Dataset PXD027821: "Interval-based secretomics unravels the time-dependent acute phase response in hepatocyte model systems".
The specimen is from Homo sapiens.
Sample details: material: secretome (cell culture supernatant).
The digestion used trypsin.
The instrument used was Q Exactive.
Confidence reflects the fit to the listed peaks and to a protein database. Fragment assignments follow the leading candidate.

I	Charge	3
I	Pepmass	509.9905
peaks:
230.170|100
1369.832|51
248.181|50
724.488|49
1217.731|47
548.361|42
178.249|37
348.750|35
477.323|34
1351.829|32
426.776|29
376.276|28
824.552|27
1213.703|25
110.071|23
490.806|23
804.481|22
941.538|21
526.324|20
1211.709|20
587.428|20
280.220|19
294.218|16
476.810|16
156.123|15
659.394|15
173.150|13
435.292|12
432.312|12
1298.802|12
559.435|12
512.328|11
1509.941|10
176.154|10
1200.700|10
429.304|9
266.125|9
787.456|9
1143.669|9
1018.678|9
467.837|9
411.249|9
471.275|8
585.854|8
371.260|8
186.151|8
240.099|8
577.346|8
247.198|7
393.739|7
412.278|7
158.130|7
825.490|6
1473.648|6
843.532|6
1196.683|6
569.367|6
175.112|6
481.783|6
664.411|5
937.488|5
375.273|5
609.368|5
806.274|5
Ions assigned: 376.276 = y1 +K(tmt), 477.323 = y2 +T, 548.361 = y3 +A, 804.481 = y5 +QQ, 941.538 = y6 +H, 471.275 = y6^2, 587.428 = b1 +(tmt)-K(tmt), 294.218 = b1^2, 724.488 = b2 +H, 426.776 = b3^2 +Q, 490.806 = b4^2 +Q, 526.324 = b5^2 +A, 659.394 = y4-NH3, 787.456 = y5-NH3, 393.739 = y5-H2O^2, 559.435 = a1, 824.552 = a3, 110.071 = H immonium, 230.170 = tag ion
Call: (tmt)-K(tmt)HQQATK(tmt)
Reliability: almost certain
Precursor mass error: -0.3 ppm; Matched intensity: 45%; Backbone bonds with an ion: 6 of 6; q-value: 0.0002; Species: Homo sapiens; Order taken from the database: none